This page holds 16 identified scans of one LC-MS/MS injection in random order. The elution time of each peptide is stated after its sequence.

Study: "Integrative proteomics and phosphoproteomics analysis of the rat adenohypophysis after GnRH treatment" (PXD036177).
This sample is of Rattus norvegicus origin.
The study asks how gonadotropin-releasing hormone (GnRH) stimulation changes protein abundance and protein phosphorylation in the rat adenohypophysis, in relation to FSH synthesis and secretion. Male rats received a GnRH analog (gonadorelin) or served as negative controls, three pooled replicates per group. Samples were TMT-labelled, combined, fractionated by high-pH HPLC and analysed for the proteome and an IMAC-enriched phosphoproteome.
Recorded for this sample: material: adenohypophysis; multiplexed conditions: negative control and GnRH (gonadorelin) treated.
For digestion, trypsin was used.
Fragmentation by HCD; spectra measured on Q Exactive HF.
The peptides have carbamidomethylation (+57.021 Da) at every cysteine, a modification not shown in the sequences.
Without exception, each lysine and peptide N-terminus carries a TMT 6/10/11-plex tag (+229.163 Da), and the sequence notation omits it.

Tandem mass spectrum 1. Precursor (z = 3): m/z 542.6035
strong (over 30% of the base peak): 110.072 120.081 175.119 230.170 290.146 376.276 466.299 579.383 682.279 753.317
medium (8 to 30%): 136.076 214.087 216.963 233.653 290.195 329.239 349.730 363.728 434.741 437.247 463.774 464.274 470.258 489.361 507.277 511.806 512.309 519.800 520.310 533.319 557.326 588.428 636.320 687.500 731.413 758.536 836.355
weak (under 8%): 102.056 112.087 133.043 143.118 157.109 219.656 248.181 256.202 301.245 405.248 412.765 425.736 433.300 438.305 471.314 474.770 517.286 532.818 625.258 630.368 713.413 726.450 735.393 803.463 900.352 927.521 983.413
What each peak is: {"b2": 466.299, "imm(H)": 110.072, "imm(F)": 120.081, "y1": 175.119, "y2": 290.146, "y7": 753.317, "b3": 579.383, "cleaved tag": 230.170, "y6": 682.279, "y8-CH4SO": 836.355, "b3^2": 290.195, "b1": 329.239, "b5^2": 437.247, "b4^2": 363.728, "b2^2": 233.653, "imm(Y)": 136.076, "y8": 900.352, "b4": 726.450, "y5": 625.258, "imm(R-NH3)": 112.087, "a1": 301.245, "a2": 438.305, "y1-H2O": 157.109}
Ranking:
1. VHLFM(+15.99)AGGYDDR (secure)
tR = 31.4 min

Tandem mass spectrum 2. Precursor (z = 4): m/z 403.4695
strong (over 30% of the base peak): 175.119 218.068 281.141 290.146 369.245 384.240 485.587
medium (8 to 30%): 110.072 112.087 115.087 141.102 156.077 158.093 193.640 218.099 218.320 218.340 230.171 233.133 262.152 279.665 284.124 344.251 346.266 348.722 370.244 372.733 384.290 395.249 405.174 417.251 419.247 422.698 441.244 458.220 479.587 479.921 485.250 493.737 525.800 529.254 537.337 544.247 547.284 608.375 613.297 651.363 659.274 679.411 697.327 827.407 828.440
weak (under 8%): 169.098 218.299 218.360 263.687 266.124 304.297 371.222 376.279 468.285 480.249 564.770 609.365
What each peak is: {"b6^2": 384.240, "y2": 290.146, "y1": 175.119, "y4^2": 281.141, "b9^2": 525.800, "y10^2": 529.254, "b11^3": 441.244, "imm(R-NH3)": 112.087, "y7^2": 422.698, "b12^3 isotope": 479.921, "y9^2": 493.737, "y8^2": 458.220, "b3-NH3": 537.337, "b1^2": 193.640, "b12^3": 479.587, "y5-NH3": 659.274, "y3": 405.174, "b5^2": 348.722, "b4-NH3": 608.375, "y12^2": 613.297, "b5-NH3": 679.411, "internal-PAD": 284.124, "y1-NH3": 158.093, "cleaved tag": 230.171, "y4-NH3": 544.247, "internal-PA-CO": 141.102, "internal-PA": 169.098, "y11^2": 564.770, "b8^2": 468.285}
Ranking:
1. RPAAAAPADRDDR (secure)
tR = 7.5 min

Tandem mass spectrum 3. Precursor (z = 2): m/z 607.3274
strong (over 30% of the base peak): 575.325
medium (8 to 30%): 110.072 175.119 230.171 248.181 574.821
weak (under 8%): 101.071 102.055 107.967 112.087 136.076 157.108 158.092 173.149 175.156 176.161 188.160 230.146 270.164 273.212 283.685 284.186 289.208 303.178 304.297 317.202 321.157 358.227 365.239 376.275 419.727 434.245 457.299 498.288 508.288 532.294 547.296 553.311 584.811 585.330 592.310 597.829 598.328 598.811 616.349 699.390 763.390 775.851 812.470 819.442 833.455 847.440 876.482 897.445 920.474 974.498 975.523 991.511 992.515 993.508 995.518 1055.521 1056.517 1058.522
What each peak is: {"prec-CH4SO^2": 575.325, "cleaved tag": 230.171, "y1": 175.119, "imm(Y)": 136.076, "b1": 317.202, "y7-CH4SO": 833.455, "y2-NH3": 321.157, "b6-CH4SO": 812.470, "a1": 289.208, "b5-CH4SO": 699.390, "b5": 763.390, "prec-NH3^2": 598.811, "y1-NH3": 158.092, "y7": 897.445, "imm(R-NH3)": 112.087, "prec-H2O^2": 598.328, "b6": 876.482, "b4": 616.349, "y3-NH3": 434.245, "y1-H2O": 157.108}
Ranking:
1. SPTTM(+15.99)IYR (secure)
tR = 20.6 min

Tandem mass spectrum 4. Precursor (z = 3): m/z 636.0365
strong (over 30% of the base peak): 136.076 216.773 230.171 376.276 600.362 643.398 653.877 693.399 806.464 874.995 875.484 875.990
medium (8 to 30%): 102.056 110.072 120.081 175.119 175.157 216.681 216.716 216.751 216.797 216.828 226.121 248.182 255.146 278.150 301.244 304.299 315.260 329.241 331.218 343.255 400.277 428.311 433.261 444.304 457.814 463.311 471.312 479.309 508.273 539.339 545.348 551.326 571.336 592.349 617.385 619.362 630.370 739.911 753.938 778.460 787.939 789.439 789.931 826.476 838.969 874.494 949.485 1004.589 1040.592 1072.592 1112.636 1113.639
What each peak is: {"cleaved tag": 230.171, "y9^2": 653.877, "b4": 600.362, "y8": 949.485, "b1": 329.241, "y2-NH3": 255.146, "b5^2": 479.309, "y12^2": 789.439, "imm(F)": 120.081, "y1": 175.119, "a1": 301.244, "b10^2": 753.938, "prec-NH3^3": 630.370, "y11^2": 739.911, "b2": 428.311}
Ranking:
1. VVGDKPAFSFQPR (probable)
tR = 40.2 min

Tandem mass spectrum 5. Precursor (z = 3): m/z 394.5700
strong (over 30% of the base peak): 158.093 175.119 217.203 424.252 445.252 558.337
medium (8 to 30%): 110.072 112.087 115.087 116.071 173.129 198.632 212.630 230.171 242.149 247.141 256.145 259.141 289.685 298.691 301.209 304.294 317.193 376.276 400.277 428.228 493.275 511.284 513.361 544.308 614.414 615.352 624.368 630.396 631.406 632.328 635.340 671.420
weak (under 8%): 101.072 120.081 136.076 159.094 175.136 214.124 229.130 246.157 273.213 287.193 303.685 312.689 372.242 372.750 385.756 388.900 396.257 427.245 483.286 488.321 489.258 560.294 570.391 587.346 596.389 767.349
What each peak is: {"y1": 175.119, "y5": 558.337, "y4": 445.252, "y1-NH3": 158.093, "b2": 424.252, "cleaved tag": 230.171, "imm(H)": 110.072, "b3": 511.284, "b3^2": 256.145, "b2^2": 212.630, "imm(R-NH3)": 112.087, "y3": 317.193, "b3-H2O": 493.275, "internal-LQ": 242.149, "b3-H2O^2": 247.141, "y4-NH3": 428.228, "b4": 624.368, "y6": 671.420, "y2": 246.157, "a2": 396.257, "imm(Q)": 101.072, "y2-NH3": 229.130, "b4^2": 312.689, "b4-H2O^2": 303.685, "b1": 287.193, "y4-H2O": 427.245, "a3": 483.286, "prec-NH3^3": 388.900}
Ranking:
1. GHSLLQAAR (secure)
tR = 17.2 min

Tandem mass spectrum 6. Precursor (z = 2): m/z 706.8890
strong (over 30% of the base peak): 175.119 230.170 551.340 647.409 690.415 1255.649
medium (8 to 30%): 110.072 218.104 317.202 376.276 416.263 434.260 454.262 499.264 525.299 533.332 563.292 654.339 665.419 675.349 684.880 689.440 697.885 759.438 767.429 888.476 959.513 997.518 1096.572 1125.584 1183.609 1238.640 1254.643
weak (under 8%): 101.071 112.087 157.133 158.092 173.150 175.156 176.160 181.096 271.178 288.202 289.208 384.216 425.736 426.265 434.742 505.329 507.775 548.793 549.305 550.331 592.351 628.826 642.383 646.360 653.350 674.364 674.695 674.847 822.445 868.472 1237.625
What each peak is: {"y1": 175.119, "cleaved tag": 230.170, "y8": 959.513, "b1": 317.202, "y9": 1096.572, "prec-H2O^2": 697.885, "b4": 654.339, "y3": 416.263, "b2": 454.262, "y6": 759.438, "y7": 888.476, "b7": 997.518, "b8^2": 563.292, "b3": 525.299, "b8": 1125.584, "b5": 767.429, "b9": 1238.640, "b7^2": 499.264, "imm(H)": 110.072, "y9^2": 548.793, "a1": 289.208, "y5": 646.360, "y1-NH3": 158.092, "a2": 426.265, "b6-H2O^2": 425.736, "b6": 868.472, "y2-NH3": 271.178, "y2": 288.202, "imm(R-NH3)": 112.087, "b6^2": 434.742, "b5^2": 384.216, "imm(Q)": 101.071}
Ranking:
1. SHAELTEQIR (secure)
tR = 17.5 min

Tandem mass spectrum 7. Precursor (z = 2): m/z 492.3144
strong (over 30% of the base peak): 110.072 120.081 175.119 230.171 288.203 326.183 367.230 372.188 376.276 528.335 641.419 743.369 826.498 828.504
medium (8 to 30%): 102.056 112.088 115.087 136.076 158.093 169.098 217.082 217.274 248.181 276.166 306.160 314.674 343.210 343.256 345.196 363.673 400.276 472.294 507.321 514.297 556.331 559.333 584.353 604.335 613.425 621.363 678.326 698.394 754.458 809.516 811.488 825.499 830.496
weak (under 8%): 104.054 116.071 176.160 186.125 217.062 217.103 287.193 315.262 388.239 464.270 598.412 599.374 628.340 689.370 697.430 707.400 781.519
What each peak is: {"y1": 175.119, "cleaved tag": 230.171, "b3": 528.335, "b4": 641.419, "y3-NH3": 326.183, "y1-NH3": 158.093, "a4": 613.425, "y3": 343.210, "imm(R-NH3)": 112.088, "b6": 809.516, "b2": 400.276, "y5": 584.353, "y6": 697.430, "b1": 287.193, "a6": 781.519}
Ranking:
1. GLQIPAR (probable)
tR = 27.6 min

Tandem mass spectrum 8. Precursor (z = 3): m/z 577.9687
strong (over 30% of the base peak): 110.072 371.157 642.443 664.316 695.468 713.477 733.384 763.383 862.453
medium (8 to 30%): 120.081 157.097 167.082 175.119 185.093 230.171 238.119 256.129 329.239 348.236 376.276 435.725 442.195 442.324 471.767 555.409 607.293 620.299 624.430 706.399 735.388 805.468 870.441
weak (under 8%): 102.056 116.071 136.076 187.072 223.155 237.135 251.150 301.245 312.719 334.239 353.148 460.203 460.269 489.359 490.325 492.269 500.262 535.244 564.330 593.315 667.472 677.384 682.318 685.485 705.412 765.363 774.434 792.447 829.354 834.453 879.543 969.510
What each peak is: {"imm(H)": 110.072, "b5": 763.383, "y5": 733.384, "b6": 862.453, "b4": 664.316, "y4": 620.299, "y6": 870.441, "y6^2": 435.725, "a5": 735.388, "y1": 175.119, "b3": 607.293, "imm(F)": 120.081, "cleaved tag": 230.171, "internal-GV": 157.097, "y7": 969.510, "internal-HL": 251.150, "b7^2": 500.262, "b2": 492.269, "internal-HL-CO": 223.155, "internal-VH": 237.135, "y3": 460.269, "internal-LCW": 460.203, "a6": 834.453}
Ranking:
1. FDDGVVHLCWVR (secure)
Further peaks fit a co-eluting peptide: IFTNSLM(+15.99)FGTSDR (3+), giving b2 490.325, y5 535.244, y6 682.318, b4 705.412, b5 792.447, y7 829.354
tR = 46.3 min

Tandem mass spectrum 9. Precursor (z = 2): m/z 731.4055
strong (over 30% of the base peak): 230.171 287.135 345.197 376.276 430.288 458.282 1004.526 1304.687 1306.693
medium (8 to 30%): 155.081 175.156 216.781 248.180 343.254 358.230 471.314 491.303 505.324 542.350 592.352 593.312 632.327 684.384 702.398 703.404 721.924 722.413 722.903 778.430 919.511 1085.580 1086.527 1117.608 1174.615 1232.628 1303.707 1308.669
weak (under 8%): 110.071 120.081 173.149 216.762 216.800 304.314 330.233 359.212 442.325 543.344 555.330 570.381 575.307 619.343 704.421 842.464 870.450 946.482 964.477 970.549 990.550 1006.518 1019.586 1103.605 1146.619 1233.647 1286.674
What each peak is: {"cleaved tag": 230.171, "b1": 345.197, "y1": 376.276, "y6": 1004.526, "b2": 458.282, "a2": 430.288, "y7": 1117.608, "y3": 592.352, "b4": 684.384, "y4": 778.430, "y2": 505.324, "b7": 1086.527, "b5": 870.450, "b3": 555.330, "a5": 842.464}
Ranking:
1. DLPEWSEK (secure)
tR = 38.1 min

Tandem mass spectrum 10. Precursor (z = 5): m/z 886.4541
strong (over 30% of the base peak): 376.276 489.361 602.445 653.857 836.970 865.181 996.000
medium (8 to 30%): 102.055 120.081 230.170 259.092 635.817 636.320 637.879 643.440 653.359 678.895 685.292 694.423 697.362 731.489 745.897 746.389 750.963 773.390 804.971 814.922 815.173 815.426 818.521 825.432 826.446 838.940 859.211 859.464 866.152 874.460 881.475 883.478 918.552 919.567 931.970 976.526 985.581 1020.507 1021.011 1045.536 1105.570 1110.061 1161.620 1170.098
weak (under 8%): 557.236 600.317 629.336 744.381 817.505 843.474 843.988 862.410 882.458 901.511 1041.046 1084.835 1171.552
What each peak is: {"y1": 376.276, "b8^2": 653.857, "y2": 489.361, "b14^2": 996.000, "y3": 602.445, "b13^2": 931.970, "b15^2": 1045.536, "y13^2": 976.526, "cleaved tag": 230.170, "y6": 919.567, "b12^2": 874.460, "y5": 818.521, "b11^2": 838.940, "b16^2": 1110.061, "y4": 731.489, "y16^2": 1170.098, "internal-EE": 259.092, "imm(E)": 102.055, "b10^2": 745.897, "internal-PSWADQ": 685.292, "y15^2": 1105.570, "imm(F)": 120.081, "b6": 862.410, "y14^2": 1041.046, "b4": 600.317, "internal-PSWAD": 557.236}
Ranking:
1. PTGDFDSKPSWADQVEEEGEDDKCVTSELLK (secure)
tR = 47.2 min

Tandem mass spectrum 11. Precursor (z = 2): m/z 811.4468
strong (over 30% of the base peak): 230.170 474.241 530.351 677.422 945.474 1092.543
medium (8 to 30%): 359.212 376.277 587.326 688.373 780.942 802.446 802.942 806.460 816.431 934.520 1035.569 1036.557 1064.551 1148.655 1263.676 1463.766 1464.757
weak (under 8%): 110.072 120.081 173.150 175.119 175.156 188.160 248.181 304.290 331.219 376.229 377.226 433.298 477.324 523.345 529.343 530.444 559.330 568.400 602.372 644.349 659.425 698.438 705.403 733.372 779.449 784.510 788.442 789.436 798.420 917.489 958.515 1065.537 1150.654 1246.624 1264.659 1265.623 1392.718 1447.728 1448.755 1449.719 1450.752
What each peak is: {"y3": 530.351, "b2": 474.241, "cleaved tag": 230.170, "b6": 945.474, "b7": 1092.543, "y4": 677.422, "prec-H2O^2 isotope": 802.942, "y1": 376.277, "b3": 587.326, "y7": 1035.569, "b1": 359.212, "y5": 806.460, "prec-H2O^2": 802.446, "y8": 1148.655, "b4": 688.373, "b5": 816.431, "a7": 1064.551, "y6": 934.520, "y9": 1263.676, "y5-NH3": 789.436, "y6-NH3": 917.489, "a5": 788.442, "y2": 433.298, "a1": 331.219, "b9": 1246.624, "imm(F)": 120.081, "b5-H2O": 798.420, "a3": 559.330}
Ranking:
1. EDITQEFPGK (secure)
tR = 36.9 min

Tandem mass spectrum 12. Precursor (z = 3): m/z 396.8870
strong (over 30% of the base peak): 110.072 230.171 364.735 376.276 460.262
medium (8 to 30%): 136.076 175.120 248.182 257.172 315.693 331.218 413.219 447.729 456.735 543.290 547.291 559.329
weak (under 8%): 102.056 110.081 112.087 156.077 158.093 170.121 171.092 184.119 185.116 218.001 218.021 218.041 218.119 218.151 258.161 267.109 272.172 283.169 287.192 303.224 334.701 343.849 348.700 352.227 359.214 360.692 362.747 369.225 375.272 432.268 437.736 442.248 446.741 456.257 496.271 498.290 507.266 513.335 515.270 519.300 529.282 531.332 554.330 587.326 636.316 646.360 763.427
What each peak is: {"cleaved tag": 230.171, "b2": 460.262, "b3": 547.291, "y1": 175.120, "y5": 543.290, "a1": 331.218, "b3-H2O": 529.282, "y3": 369.225, "a2": 432.268, "imm(E)": 102.056, "y4": 456.257, "imm(R-NH3)": 112.087, "b1": 359.214, "y2": 272.172, "b2-H2O": 442.248, "y1-NH3": 158.093, "y3^2": 185.116, "b4": 646.360, "a3": 519.300}
Ranking:
1. ETSVSSPPR (secure)
tR = 13.1 min

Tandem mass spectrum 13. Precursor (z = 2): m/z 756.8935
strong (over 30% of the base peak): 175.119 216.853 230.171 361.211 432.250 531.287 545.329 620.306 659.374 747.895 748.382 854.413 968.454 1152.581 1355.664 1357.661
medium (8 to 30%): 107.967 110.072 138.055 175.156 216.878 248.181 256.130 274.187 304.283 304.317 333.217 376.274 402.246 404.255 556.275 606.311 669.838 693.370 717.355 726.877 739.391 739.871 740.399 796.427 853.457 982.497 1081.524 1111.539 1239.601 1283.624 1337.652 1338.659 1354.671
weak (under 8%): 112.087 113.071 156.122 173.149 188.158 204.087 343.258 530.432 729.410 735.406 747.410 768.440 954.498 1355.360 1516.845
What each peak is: {"prec-NH3^2": 748.382, "cleaved tag": 230.171, "y1": 175.119, "b1": 361.211, "y10": 1152.581, "b2": 432.250, "y8": 968.454, "b4": 659.374, "b3": 545.329, "y4": 531.287, "b9^2": 620.306, "y7": 854.413, "prec-H2O^2": 747.895, "y9": 1081.524, "y3": 402.246, "a1": 333.217, "y6": 717.355, "b10": 1338.659, "b7": 982.497, "b5": 796.427, "b9": 1239.601, "b10^2": 669.838, "b8^2": 556.275, "b8": 1111.539, "imm(H)": 110.072, "b6": 853.457, "a2": 404.255, "y2": 274.187, "a7": 954.498, "a5": 768.440, "imm(R-NH3)": 112.087}
Ranking:
1. MALNHGEEQVR (secure)
tR = 17.8 min

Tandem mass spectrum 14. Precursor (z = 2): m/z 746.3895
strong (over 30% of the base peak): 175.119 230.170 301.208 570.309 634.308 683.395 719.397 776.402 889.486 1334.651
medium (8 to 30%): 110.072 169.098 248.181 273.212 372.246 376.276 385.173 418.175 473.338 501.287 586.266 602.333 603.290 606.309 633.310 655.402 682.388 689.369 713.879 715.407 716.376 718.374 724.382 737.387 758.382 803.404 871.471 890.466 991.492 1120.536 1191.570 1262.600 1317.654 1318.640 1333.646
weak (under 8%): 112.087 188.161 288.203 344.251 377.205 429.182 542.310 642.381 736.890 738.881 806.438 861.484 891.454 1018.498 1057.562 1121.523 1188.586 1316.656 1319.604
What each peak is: {"cleaved tag": 230.170, "y1": 175.119, "b7": 889.486, "b6": 776.402, "b1": 301.208, "y5": 603.290, "b3": 501.287, "prec-H2O^2": 737.387, "y5-NH3": 586.266, "y11": 1191.570, "y9": 991.492, "b7-H2O": 871.471, "a1": 273.212, "b2": 372.246, "b11": 1317.654, "y10": 1120.536, "b5": 689.369, "y6": 716.376, "b4": 602.333, "y3-NH3": 418.175, "y7": 803.404, "b6-H2O": 758.382, "internal-PAME": 429.182, "b9": 1057.562, "a7": 861.484, "a2": 344.251, "imm(R-NH3)": 112.087}
Ranking:
1. AAETSSIPAMER (secure)
tR = 26.0 min

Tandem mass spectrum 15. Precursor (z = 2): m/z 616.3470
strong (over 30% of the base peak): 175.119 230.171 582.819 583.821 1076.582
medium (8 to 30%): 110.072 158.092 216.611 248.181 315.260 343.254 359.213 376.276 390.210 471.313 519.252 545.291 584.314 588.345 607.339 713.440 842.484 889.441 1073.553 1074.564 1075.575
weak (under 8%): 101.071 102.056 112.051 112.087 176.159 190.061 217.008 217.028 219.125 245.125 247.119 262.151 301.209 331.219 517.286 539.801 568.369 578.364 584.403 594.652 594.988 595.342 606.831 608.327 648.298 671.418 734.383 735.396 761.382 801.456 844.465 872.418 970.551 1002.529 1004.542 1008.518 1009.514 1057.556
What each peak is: {"cleaved tag": 230.171, "y1": 175.119, "b4": 713.440, "prec-H2O^2": 607.339, "b1": 343.254, "b2": 471.313, "b5": 842.484, "y7": 889.441, "y1-NH3": 158.092, "y4": 519.252, "y3": 390.210, "a1": 315.260, "b6": 970.551, "imm(E)": 102.056, "imm(R-NH3)": 112.087, "y2-NH3": 245.125, "b3": 584.403, "y6": 761.382, "y2": 262.151, "imm(Q)": 101.071, "y7-NH3": 872.418, "y5": 648.298}
Ranking:
1. LQLEEQSR (secure)
tR = 24.9 min

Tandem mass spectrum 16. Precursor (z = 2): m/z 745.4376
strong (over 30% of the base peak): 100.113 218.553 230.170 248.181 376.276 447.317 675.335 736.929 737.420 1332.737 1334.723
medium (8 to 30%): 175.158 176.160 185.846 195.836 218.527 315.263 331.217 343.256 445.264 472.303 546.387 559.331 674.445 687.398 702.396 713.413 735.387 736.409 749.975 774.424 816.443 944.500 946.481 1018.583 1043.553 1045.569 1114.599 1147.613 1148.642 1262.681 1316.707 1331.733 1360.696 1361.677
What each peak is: {"cleaved tag": 230.170, "y1": 376.276, "y2": 447.317, "prec-NH3^2": 736.929, "b2": 472.303, "b1": 343.256, "y3": 546.387, "b6": 944.500, "y8": 1147.613, "b7": 1043.553, "y7": 1018.583, "b8": 1114.599, "b5": 816.443, "a1": 315.263, "b4": 687.398, "y4": 674.445, "b3": 559.331}
Ranking:
1. IESQEQVAK (secure)
tR = 23.7 min